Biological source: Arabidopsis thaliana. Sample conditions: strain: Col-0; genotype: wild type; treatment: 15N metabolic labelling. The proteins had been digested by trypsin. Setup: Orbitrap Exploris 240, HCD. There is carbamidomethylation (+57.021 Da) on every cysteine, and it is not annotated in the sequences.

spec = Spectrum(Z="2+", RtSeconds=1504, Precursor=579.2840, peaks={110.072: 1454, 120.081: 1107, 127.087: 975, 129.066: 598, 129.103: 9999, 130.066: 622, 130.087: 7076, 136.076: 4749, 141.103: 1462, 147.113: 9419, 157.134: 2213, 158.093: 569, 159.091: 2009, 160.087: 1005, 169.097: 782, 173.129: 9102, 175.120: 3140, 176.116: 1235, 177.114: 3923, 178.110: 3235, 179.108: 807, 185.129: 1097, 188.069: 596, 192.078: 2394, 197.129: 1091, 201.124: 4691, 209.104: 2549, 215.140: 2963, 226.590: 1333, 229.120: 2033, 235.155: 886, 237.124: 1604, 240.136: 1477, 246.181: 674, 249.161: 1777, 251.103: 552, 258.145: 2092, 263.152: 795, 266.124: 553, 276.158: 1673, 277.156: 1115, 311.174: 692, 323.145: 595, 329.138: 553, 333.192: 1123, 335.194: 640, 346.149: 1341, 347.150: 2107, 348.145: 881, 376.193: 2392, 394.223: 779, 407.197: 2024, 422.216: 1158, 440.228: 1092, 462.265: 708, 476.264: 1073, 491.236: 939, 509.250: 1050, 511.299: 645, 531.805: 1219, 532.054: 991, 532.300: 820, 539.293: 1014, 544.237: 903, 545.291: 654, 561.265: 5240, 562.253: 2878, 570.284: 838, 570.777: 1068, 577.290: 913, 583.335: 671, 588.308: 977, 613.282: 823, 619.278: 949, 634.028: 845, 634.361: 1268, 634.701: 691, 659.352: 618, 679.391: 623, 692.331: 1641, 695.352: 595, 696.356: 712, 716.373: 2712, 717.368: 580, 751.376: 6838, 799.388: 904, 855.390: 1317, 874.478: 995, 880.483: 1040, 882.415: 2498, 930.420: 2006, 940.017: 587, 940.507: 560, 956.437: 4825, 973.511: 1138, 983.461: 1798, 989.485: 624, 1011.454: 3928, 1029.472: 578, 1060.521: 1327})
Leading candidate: PADRVPDMEK (prob. 0.99)
Precursor mass error: -1.0 ppm; Backbone bonds with an ion: 7 of 9; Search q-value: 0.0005; Precursor neutral mass: 1156.553 Da; Order not shown by the fragments: D3-R4, P6-D7
Fragment annotation:
129.103 y1-H2O
130.087 y1-NH3
141.103 a2
147.113 y1
169.097 b2
258.145 y2-H2O
276.158 y2
376.193 b7 2+
407.197 y3
422.216 b4-H2O
440.228 b4
511.299 a5
539.293 b5
570.284 precursor-H2O 2+
570.777 precursor-NH3 2+
619.278 y5
751.376 b7
882.415 b8
983.461 a9
989.485 y8
1011.454 b9
1060.521 y9